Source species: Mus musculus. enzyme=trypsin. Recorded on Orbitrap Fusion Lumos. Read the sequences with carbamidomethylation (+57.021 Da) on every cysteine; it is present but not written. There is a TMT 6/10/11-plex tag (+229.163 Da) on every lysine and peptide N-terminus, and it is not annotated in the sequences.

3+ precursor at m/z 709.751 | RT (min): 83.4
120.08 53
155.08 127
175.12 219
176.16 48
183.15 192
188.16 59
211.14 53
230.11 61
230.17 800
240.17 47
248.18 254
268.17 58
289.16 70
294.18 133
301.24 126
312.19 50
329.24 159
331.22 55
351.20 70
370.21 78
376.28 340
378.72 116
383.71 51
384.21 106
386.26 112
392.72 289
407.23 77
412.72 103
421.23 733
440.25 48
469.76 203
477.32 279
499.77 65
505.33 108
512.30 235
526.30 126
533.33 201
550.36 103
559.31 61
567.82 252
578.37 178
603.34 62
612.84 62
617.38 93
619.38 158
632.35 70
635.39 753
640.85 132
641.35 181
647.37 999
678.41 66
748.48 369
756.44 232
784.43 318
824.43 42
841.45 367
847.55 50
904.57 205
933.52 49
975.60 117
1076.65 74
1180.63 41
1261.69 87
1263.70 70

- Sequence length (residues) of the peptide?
  It has 17 residues.

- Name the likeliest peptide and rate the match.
  VGFNHGPLTAGVIGTTK, 99%

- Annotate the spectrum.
  120.08: imm F, 155.08: int. GP, 183.15: int. PL-CO, 211.14: int. PL, 230.11: int. TAG, 230.17: tag ion, 268.17: int. GPL, 294.18: int. PLT-H2O, 301.24: a1, 312.19: int. PLT, 329.24: b1, 376.28: y1, 383.71: b5-H2O++, 384.21: b5-NH3++, 386.26: b2, 392.72: b5++, 412.72: b6-NH3++, 421.23: b6++, 440.25: int. PLTAG, 469.76: b7++, 477.32: y2, 505.33: a3, 526.30: b8++, 533.33: b3, 567.82: b9-H2O++, 578.37: y3, 603.34: b10-H2O++, 617.38: y4-H2O, 619.38: a4, 635.39: y4, 640.85: b11++, 641.35: b11++ M+1, 647.37: b4, 748.48: y5, 756.44: a5, 784.43: b5, 824.43: b6-NH3, 841.45: b6, 847.55: y6, 904.57: y7, 975.60: y8, 1076.65: y9

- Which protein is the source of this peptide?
  Adenylate cyclase type 9 (Adcy9, P51830), residues 1165 to 1181.